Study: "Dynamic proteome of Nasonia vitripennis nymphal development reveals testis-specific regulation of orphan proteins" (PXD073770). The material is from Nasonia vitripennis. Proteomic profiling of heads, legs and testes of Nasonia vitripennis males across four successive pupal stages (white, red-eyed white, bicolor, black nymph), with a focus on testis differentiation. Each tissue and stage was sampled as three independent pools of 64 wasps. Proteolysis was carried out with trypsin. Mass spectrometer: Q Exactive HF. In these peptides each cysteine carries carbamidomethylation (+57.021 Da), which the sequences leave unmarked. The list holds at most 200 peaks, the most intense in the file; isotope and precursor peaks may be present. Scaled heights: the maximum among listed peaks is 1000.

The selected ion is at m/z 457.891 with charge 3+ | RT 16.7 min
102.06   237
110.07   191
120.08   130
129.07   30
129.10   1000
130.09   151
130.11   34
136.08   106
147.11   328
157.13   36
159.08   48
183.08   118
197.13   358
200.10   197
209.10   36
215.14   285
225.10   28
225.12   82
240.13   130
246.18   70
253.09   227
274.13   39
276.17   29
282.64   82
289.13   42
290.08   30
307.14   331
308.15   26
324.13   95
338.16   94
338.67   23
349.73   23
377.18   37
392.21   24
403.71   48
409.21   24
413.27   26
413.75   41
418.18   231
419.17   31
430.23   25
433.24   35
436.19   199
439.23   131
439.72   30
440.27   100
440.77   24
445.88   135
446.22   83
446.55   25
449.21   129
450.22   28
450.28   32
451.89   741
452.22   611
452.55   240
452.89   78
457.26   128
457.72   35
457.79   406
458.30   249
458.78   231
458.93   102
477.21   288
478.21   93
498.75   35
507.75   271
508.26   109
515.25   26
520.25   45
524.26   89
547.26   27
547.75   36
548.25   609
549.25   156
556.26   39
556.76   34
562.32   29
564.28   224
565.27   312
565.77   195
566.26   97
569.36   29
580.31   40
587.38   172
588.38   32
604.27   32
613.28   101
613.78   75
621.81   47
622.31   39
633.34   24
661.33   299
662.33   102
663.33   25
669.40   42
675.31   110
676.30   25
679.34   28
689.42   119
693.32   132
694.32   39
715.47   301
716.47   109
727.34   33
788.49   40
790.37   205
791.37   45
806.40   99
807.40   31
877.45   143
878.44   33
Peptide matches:
1. ELDHALEKECK: 99%
Mods: only the fixed ones; Elemental formula: C57H94N16O21S; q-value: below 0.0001; Order not shown by the fragments: none
Peak assignments:
- 102.06: a1
- 110.07: imm. H
- 129.10: y1-H2O
- 130.09: y1-NH3
- 130.11: y1-H2O isotope
- 147.11: y1
- 209.10: HA internal
- 215.14: a2
- 225.10: DH-CO internal
- 225.12: b2-H2O
- 253.09: DH internal
- 274.13: y4-NH3^2+
- 282.64: y4^2+
- 289.13: y2-H2O
- 290.08: EC internal
- 307.14: y2
- 324.13: DHA internal
- 338.16: y5-H2O^2+
- 338.67: y5-H2O^2+ isotope
- 377.18: y9^3+
- 403.71: y6^2+
- 418.18: y3-H2O
- 430.23: y7-H2O^2+
- 436.19: y3
- 439.23: y7^2+
- 439.72: y7^2+ isotope
- 451.89: prec-H2O^3+
- 452.22: prec-H2O^3+ isotope
- 452.55: prec-H2O^3+ 2nd isotope
- 452.89: prec-H2O^3+ 3rd isotope
- 477.21: b4-H2O
- 478.21: b4-H2O isotope
- 498.75: y8-H2O^2+
- 507.75: y8^2+
- 508.26: y8^2+ isotope
- 524.26: b9-H2O^2+
- 547.26: y4-NH3
- 548.25: b5-H2O
- 549.25: b5-H2O isotope
- 556.26: y9-H2O^2+
- 556.76: y9-H2O^2+ isotope
- 564.28: y4
- 565.27: y9^2+
- 565.77: y9^2+ isotope
- 566.26: b5
- 604.27: b10-H2O^2+
- 613.28: b10^2+
- 613.78: b10^2+ isotope
- 621.81: y10^2+
- 622.31: y10^2+ isotope
- 661.33: b6-H2O
- 662.33: b6-H2O isotope
- 663.33: b6-H2O 2nd isotope
- 675.31: y5-H2O
- 676.30: y5-NH3
- 679.34: b6
- 693.32: y5
- 694.32: y5 isotope
- 790.37: b7-H2O
- 791.37: b7-H2O isotope
- 806.40: y6
- 807.40: y6 isotope
- 877.45: y7
- 878.44: y7 isotope